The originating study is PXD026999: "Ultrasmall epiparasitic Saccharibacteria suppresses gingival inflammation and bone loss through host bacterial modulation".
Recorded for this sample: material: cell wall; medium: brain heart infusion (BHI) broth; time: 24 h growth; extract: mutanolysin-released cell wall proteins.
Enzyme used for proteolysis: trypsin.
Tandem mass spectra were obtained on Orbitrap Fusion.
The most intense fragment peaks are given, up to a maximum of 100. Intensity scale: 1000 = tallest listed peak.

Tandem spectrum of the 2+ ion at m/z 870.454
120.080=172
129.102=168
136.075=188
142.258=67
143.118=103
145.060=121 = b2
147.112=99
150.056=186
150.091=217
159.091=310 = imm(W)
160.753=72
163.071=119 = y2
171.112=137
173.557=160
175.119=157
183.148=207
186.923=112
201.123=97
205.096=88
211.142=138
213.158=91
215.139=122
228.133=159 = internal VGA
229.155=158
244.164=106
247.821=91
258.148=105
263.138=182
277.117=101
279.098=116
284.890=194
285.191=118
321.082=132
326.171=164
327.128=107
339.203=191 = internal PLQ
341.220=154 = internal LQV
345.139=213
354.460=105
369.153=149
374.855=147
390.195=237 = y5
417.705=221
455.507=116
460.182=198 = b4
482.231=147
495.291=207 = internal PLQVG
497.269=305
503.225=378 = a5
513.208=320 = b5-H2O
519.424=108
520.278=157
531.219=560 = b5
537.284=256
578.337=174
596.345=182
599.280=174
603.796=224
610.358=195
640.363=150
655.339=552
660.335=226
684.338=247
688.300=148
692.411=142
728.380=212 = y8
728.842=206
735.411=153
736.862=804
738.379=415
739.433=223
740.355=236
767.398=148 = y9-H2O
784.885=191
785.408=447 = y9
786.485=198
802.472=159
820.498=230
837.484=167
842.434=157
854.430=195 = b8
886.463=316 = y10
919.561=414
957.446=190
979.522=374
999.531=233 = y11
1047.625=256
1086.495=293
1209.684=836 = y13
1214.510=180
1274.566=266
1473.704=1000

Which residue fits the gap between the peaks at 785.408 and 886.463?
With a residue mass of 101.048, threonine (T) matches the gap of 101.055.

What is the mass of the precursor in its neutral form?
1738.893 Da. Working: subtract the proton mass 1.00728 from the m/z, then multiply by 2.

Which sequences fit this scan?
GSEWAPILTGPLQVGAGS
Probability: 99%

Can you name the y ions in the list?
y2, y5, y8, y9, y10, y11 and y13.

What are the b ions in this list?
b2, b4, b5 and b8.

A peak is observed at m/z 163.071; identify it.
The ion observed at m/z 163.071 is y2. It represents the last 2 residues (GS), charge 1+.

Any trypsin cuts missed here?
None were missed.